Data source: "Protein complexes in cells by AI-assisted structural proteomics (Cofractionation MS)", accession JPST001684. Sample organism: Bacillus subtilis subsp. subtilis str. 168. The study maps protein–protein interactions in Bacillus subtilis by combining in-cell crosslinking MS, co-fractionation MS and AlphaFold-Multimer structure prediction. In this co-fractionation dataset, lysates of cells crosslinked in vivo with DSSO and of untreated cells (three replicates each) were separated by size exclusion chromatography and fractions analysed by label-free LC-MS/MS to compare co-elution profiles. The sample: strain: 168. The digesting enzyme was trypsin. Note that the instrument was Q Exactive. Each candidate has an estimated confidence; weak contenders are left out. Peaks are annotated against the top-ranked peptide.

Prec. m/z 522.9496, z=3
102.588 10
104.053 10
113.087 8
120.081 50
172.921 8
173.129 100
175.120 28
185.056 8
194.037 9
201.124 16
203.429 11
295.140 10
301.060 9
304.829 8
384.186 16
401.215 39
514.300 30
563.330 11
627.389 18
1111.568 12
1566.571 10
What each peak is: 175.120 = y1 +R, 401.215 = y3 +PE, 514.300 = y4 +L, 627.389 = y5 +L, 201.124 = b2 +SI, 384.186 = y3-NH3, 173.129 = a2, 104.053 = imm. M, 120.081 = imm. F
Rank 1: SIFSIMNFLLPER [90%]
Molecular formula: C73H115N17O19S
Calculated monoisotopic mass: 1565.8276 Da
Precursor mass error: -0.4 ppm
Share of listed intensity explained: 73%
Bond coverage: 5 of 12
Taxon: Bacillus subtilis
Measured neutral mass: 1565.827 Da